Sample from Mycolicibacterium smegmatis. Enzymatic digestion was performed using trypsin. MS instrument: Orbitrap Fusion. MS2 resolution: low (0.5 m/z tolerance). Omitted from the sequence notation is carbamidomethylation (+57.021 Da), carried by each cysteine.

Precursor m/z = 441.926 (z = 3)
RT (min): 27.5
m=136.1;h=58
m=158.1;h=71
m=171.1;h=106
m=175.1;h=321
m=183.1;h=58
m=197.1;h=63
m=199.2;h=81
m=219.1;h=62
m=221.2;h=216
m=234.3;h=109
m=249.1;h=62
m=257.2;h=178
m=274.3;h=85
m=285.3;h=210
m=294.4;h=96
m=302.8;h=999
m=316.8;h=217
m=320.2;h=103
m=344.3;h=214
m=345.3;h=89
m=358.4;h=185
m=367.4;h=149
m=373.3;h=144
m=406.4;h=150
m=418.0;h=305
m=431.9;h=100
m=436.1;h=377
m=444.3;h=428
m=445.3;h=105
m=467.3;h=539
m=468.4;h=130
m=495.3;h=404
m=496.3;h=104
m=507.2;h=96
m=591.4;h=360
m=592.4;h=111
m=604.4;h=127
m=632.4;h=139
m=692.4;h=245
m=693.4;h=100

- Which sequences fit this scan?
  - AGRPIHTFAVVR (high, 99%)

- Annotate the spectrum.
  y1 (175.1), y2 (274.3), y3 (373.3), y4 (444.3), y5 (591.4), y6 (692.4), b3 (285.3), b5 (495.3), b6 (632.4), b6^2 (316.8), b7^2 (367.4), y1-NH3 (158.1), y7-H2O^2 (406.4), b7-H2O^2 (358.4), b8-H2O^2 (431.9), a3 or y2-NH3 (257.2), b9-H2O^2 or a5 (467.3), precursor-H2O^3 (436.1), y4 iso1 (445.3), b5 iso1 (496.3), y5 iso1 (592.4), y6 iso1 (693.4)

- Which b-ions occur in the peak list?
  b3, b5, b6 and b7.

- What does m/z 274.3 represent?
  The m/z 274.3 peak is y2, meaning the last 2 residues (VR), charge 1+.